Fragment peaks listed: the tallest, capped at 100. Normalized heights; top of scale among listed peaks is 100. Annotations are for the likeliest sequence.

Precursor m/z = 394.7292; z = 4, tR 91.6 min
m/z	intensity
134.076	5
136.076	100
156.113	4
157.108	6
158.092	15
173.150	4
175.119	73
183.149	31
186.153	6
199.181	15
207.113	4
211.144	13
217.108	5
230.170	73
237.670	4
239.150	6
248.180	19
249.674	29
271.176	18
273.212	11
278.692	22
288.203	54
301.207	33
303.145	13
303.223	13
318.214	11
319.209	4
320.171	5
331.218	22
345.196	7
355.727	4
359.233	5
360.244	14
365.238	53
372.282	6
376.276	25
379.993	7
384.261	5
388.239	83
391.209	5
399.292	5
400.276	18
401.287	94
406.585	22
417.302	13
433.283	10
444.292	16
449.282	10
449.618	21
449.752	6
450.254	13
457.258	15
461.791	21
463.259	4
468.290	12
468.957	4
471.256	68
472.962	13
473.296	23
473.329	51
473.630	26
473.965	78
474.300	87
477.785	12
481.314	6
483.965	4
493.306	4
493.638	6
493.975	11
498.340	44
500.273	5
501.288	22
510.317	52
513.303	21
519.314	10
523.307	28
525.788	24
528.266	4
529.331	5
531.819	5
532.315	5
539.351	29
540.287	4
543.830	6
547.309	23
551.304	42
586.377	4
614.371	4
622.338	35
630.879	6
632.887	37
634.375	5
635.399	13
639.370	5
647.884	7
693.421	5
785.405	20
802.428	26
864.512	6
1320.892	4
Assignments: 136.076: immonium Y, 157.108: y1-H2O, 158.092: y1-NH3, 175.119: y1, 183.149: int. PL-CO, 211.144: int. PL, 230.170: tag ion, 249.674: y4(2+), 271.176: y2-NH3, 288.203: y2, 303.223: a1, 320.171: int. YR, 331.218: b1, 360.244: a2, 384.261: y3-NH3, 388.239: b2, 391.209: int. AYR, 401.287: y3, 471.256: b6(2+), 477.785: y7(2+), 481.314: y4-NH3, 498.340: y4, 513.303: y8(2+), 523.307: a3, 528.266: int. AYRH, 551.304: b3, 622.338: b4, 635.399: y5, 785.405: b5
Best match: (tmt)-TGYAYRHPLIR (prob. 99%)
Formula: C70[13C]4H115N20[15N]O17
Calculated monoisotopic mass: 1574.8884 Da
Error: -0.5 ppm
Intensity explained: 47%
Backbone bonds with an ion: 10 of 10
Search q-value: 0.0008
Protein: Gamma-adducin (ADD3, Q9UEY8)
Residues: 385-395
Species: Homo sapiens
Neutral mass: 1574.888 Da
Order not fixed by the main ion series: none

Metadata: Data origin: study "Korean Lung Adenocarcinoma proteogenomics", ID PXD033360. Sample organism: Homo sapiens. Sample conditions: material: lung tissue; clinical group: never-smoker lung adenocarcinoma without EGFR or ALK alteration; extract: tryptic peptides, high-pH reversed-phase fraction, global proteome; fraction: 7. Proteins were subjected to digestion with trypsin. MS instrument: Q Exactive | fragmentation: HCD.